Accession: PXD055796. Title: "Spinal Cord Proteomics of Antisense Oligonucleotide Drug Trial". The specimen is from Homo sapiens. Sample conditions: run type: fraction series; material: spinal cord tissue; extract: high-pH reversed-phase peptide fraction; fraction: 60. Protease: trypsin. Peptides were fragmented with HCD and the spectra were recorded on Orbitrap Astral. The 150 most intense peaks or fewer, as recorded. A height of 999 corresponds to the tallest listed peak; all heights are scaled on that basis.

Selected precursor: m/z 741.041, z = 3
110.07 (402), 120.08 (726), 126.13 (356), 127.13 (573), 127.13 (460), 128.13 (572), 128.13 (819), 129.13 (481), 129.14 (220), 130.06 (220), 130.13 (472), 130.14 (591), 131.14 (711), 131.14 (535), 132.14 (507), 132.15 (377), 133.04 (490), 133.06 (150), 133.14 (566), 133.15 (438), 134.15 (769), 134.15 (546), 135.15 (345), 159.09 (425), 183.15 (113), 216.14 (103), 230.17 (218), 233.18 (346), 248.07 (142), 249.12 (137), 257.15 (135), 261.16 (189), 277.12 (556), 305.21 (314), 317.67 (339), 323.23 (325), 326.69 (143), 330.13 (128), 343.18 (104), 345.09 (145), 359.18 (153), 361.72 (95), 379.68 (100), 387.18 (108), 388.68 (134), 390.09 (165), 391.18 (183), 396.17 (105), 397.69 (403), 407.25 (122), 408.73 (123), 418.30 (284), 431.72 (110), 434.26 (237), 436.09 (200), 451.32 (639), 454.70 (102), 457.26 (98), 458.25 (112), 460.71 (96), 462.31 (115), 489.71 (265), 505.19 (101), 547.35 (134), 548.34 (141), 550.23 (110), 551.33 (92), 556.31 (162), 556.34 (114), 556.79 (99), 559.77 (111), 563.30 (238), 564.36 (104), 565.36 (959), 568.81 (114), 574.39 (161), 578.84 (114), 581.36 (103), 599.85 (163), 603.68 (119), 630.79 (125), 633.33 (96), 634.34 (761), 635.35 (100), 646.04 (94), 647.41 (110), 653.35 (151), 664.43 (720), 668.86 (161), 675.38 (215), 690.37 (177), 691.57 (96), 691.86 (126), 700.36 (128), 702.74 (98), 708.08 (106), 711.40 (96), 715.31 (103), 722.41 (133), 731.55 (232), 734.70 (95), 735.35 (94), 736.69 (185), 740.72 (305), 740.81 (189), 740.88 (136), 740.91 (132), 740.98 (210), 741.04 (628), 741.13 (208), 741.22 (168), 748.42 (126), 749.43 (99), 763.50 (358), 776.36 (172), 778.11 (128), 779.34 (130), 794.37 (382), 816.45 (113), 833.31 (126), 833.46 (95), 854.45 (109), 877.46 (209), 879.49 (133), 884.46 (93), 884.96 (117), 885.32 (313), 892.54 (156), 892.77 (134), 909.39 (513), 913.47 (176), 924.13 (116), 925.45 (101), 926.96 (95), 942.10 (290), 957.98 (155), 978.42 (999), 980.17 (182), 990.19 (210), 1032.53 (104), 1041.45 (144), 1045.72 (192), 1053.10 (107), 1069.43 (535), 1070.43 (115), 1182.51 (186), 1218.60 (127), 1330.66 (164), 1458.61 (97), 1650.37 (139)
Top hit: (tmtpro)-EEAC(cam)DC(cam)LFEVVNK(tmtpro) 99%
Elemental formula: C83[13C]14H155N19[15N]4O31S2
Matched intensity: 50%
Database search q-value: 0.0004
Species: Homo sapiens
Observed mass: 2220.101 Da
Peak labels: F immonium 120.08, reporter 126.13, reporter 127.13, reporter 127.13, reporter 128.13, reporter 128.13, reporter 129.13, reporter 129.14, reporter 130.13, reporter 130.14, reporter 131.14, reporter 131.14, reporter 132.14, reporter 132.15, C(cam) immonium 133.04, reporter 133.14, reporter 133.15, reporter 134.15, reporter 134.15, reporter 135.15, intact tag 305.21, b1 434.26, internal-C(cam)DC(cam) 436.09, y1 451.32, y2-17 548.34, internal-C(cam)LFE 550.23, b2 563.30, y2 565.36, b3 634.34, y3-17 647.41, y3 664.43, parent^3 741.04, y4 763.50, b4-18 776.36, b4 794.37, y5 892.54, b5 909.39, b6 1069.43, b6 iso1 1070.43, b7 1182.51, b9 1458.61